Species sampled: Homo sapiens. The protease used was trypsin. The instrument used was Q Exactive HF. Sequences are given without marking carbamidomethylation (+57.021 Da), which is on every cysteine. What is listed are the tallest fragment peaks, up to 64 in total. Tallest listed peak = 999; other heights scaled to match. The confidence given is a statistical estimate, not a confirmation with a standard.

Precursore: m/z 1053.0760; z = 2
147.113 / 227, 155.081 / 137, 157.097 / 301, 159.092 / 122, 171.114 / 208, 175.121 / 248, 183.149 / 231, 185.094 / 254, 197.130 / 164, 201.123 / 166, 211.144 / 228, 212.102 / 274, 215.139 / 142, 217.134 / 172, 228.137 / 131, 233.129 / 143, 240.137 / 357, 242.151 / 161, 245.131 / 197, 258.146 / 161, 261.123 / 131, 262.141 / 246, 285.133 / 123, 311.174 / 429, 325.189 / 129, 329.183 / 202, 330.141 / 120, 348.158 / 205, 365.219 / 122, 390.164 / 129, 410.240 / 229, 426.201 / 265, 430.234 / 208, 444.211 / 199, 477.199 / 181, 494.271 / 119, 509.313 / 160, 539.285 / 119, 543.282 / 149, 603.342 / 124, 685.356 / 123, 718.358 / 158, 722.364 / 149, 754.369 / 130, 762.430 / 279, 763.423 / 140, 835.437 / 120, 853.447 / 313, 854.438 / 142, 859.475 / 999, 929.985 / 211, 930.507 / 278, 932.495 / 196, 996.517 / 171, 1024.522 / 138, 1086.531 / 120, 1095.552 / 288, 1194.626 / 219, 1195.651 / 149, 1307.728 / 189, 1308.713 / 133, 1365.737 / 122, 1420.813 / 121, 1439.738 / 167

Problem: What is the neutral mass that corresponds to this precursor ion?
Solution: 2104.137 Da, found by subtracting 1.00728 from the m/z and multiplying the difference by 2.

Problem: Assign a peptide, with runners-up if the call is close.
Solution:
#1 EKADIQLLVYTIDDLIDK (secure)

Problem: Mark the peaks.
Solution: {"147.113": "y1", "262.141": "y2", "603.342": "y5", "718.358": "y6", "932.495": "y8", "1095.552": "y9", "1194.626": "y10", "1307.728": "y11", "1420.813": "y12", "258.146": "b2", "329.183": "b3", "444.211": "b4", "685.356": "b6", "240.137": "b2-H2O", "311.174": "b3-H2O", "426.201": "b4-H2O", "539.285": "b5-H2O"}